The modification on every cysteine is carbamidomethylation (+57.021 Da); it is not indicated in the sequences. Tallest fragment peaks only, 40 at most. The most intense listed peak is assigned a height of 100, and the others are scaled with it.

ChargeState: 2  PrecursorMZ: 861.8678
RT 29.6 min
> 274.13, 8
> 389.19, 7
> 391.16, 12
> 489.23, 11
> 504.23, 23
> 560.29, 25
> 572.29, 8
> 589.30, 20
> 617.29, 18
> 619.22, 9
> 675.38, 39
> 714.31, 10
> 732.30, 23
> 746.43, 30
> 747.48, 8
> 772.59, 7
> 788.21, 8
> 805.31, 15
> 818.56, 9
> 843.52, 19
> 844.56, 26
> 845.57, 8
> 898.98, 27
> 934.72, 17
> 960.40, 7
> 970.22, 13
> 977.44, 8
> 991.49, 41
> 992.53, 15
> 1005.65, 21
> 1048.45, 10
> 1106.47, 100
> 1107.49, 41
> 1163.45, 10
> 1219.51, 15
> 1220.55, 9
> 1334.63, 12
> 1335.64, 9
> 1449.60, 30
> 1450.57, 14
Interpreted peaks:
ion	m/z
b2	274.13
b3	389.19
y4	489.23
b4	504.23
y5	560.29
a5	589.30
b5	617.29
y6	675.38
b6-18	714.31
b6	732.30
y7	746.43
y7 13C	747.48
y14^2+	805.31
b8-17	960.40
b8	977.44
y9	991.49
y9 13C	992.53
b9	1048.45
y10	1106.47
y10 13C	1107.49
b10	1163.45
y11	1219.51
y11 13C	1220.55
y12	1334.63
y12 13C	1335.64
y13	1449.60
y13 13C	1450.57
Proposed sequence: LCDDIDMNADANEVK
Est. probability: 99%
Formula: C68H111N19O29S2
Calculated mass: 1721.7237 Da
Bond coverage: 10 of 14
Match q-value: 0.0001
Protein: Mitochondrial RNA binding protein (Tb11.01.8620, Q381A0)
Organism: Trypanosoma brucei
Precursor neutral mass: 1721.721 Da

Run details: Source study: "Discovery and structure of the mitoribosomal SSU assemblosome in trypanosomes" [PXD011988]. Organism(s): Trypanosoma brucei brucei TREU927. Conditions of this sample: strain: TREU927; material: affinity-purified mitoribosomal small subunit assembly intermediate. The protease used was trypsin. Spectrometer: LTQ Orbitrap Elite. The fragment scans are low resolution (about ±0.5 m/z).